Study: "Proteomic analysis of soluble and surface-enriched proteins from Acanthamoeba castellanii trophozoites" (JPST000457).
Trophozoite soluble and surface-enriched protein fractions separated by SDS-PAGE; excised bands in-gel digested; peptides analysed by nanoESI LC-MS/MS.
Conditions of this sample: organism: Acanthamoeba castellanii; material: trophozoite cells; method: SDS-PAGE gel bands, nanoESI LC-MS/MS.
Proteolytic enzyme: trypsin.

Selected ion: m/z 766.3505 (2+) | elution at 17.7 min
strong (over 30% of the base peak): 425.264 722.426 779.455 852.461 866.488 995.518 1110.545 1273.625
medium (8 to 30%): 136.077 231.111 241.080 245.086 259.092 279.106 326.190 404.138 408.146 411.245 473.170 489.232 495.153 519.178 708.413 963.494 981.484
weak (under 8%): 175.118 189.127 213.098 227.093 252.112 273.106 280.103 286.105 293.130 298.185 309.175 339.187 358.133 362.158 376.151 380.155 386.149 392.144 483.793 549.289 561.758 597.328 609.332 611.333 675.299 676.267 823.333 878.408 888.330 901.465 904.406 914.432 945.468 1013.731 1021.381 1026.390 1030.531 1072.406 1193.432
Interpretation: EEYDESGPSIVHR(me) - toss-up / EEYDE(me)SGPSIVHR - long shot
Marked peaks (best match): 326.190 is y2, 425.264 is y3, 722.426 is y6, 779.455 is y7, 866.488 is y8, 995.518 is y9, 1110.545 is y10, 1273.625 is y11, 259.092 is b2, 241.080 is b2-H2O, 404.138 is b3-H2O, 519.178 is b4-H2O, 136.077 is imm. Y